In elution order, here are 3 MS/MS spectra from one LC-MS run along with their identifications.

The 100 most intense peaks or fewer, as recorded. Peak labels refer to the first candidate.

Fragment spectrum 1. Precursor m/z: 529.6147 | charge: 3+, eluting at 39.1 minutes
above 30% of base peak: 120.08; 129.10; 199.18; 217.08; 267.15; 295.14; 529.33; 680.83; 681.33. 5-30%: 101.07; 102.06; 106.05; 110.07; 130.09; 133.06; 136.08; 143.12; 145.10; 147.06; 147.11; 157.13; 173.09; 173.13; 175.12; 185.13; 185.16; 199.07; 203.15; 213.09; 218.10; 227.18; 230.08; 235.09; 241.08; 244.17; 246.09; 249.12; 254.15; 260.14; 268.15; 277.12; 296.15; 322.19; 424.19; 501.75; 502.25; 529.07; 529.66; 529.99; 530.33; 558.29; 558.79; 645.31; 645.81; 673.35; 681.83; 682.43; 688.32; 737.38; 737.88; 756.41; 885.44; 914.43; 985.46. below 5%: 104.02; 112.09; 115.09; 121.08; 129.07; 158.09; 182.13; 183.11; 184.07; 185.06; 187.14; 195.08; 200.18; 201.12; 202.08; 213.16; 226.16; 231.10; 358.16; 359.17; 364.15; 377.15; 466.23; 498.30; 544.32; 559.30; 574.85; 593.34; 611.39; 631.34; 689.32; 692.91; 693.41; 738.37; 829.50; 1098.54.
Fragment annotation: Q immonium (101.07), R-NH3 immonium (112.09), y1-NH3 (158.09), y1 (175.12), a2 (199.18), a2 isotope (200.18), b2 (227.18), internal LAC[+71.0371] (359.17), y8^2 (466.23), y9^2 (501.75), y9^2 isotope (502.25), y10^2 (558.29), y10^2 isotope (558.79), y11^2 (645.31), y11^2 isotope (645.81), y12^2 (680.83), y12^2 isotope (681.33), y12^2 2nd isotope (681.83), y6 (688.32), y6 isotope (689.32), y13^2 (737.38), y13^2 isotope (737.88), y13^2 2nd isotope (738.37), y8-NH3 (914.43), y9-NH3 (985.46), y10-NH3 (1098.54)
Top hit: LLAC[+71.0371]IASRPGQC[+71.0371]GR [90%]
Protein's organism: Sus scrofa

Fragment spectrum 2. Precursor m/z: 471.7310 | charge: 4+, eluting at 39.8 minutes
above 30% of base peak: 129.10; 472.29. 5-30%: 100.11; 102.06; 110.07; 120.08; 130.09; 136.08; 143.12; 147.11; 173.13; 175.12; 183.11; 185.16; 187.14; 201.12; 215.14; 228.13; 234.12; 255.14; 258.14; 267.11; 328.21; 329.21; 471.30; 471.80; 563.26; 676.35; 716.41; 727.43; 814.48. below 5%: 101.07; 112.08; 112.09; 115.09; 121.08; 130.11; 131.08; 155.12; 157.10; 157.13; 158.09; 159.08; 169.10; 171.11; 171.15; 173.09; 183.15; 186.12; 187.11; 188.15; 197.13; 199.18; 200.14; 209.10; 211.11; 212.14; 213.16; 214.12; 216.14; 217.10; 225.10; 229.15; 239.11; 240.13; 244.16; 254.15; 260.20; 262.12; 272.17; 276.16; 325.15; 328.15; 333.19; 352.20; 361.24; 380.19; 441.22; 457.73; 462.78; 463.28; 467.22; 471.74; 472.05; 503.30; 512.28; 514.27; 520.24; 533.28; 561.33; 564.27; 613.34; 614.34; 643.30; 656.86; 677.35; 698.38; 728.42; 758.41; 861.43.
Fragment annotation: E immonium (102.06), H immonium (110.07), F immonium (120.08), F immonium isotope (121.08), y1-H2O (129.10), y1-NH3 (130.09), y1-H2O isotope (130.11), Y immonium (136.08), y1 (147.11), a2 (200.14), b2-NH3 (211.11), b2 (228.13), y2 (260.20), y3 (361.24), parent-H2O^4 (467.22), y5 (561.33), y11^2 (643.30), y6 (698.38), y7 (861.43)
Top hit: LNFSHGTHEYHAETIK [90%]
Monoisotopic mass: 1882.8962 Da | Protein's organism: Sus scrofa | Residues whose order the peaks leave open: L1-N2, F3-H5, G6-E9, A12-E13

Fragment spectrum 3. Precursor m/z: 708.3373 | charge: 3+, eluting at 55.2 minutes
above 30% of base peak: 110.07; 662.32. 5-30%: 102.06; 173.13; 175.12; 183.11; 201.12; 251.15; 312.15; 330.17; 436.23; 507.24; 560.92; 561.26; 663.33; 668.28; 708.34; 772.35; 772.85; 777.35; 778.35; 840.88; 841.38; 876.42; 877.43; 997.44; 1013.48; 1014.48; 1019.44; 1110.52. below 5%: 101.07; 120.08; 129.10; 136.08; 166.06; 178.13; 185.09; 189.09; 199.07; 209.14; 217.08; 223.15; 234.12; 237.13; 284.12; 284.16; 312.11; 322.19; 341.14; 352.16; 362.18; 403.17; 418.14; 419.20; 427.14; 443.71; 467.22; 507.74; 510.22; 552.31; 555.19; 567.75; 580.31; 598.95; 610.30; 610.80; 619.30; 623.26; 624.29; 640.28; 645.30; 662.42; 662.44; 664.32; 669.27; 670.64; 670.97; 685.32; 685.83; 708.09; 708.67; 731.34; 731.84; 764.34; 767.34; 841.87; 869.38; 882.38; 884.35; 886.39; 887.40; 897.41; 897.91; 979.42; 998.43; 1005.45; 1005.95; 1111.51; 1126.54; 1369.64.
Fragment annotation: Q immonium (101.07), E immonium (102.06), H immonium (110.07), F immonium (120.08), a2 (173.13), y1 (175.12), b2-H2O (183.11), internal SE-CO (189.09), internal SE-H2O (199.07), b2 (201.12), internal HV-CO (209.14), internal SE (217.08), internal LH-CO (223.15), internal HV (237.13), internal LH (251.15), internal HC[+71.0371]-CO (284.12), internal HC[+71.0371] (312.11), b3-H2O (312.15), y2 (322.19), b3 (330.17), internal PEN (341.14), internal HVD (352.16), internal C[+71.0371]DQ (418.14), y3-NH3 (419.20), internal HC[+71.0371]D (427.14), y3 (436.23), internal SELH (467.22), y8^2 (507.24), y8^2 isotope (507.74), a5 (552.31), b5 (580.31), y10-NH3^2 (619.30), b10^2 (624.29), y5-NH3 (645.30), y5 (662.32), y5 isotope (663.33), y5 2nd isotope (664.32), y16^3 (670.64), y16^3 isotope (670.97), y11^2 (685.32), y11^2 isotope (685.83), parent^3 (708.34), parent^3 isotope (708.67), b12^2 (731.34), b12^2 isotope (731.84), y12^2 (772.35), y12^2 isotope (772.85), y6 (777.35), y6 isotope (778.35), y13^2 (840.88), y13^2 isotope (841.38), y13^2 2nd isotope (841.87), b7 (869.38), y7 (876.42), y7 isotope (877.43), y14^2 (897.41), y14^2 isotope (897.91), b8-H2O (979.42), b8 (997.44), y16^2 (1005.45), y16^2 isotope (1005.95), y8 (1013.48), y8 isotope (1014.48), b9 (1110.52), y11 (1369.64)
Top hit: LSELHC[+71.0371]DQLHVDPENFR [90%]

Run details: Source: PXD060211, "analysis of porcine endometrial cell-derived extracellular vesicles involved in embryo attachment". The sample is from Sus scrofa domesticus. The study asks how hormone treatment of primary porcine endometrial cells changes the protein cargo of their secreted extracellular vesicles and their effect on embryo attachment. Vesicles from untreated cells and from cells treated with diestrus-like estradiol plus progesterone were compared by proteomics, with three biological replicates per group. Experimental condition: strain: primary endometrial cells; material: extracellular vesicles from cell culture medium; medium: DMEM without fetal bovine serum. Protease for the digest: trypsin. Mass spectrometer: Q Exactive.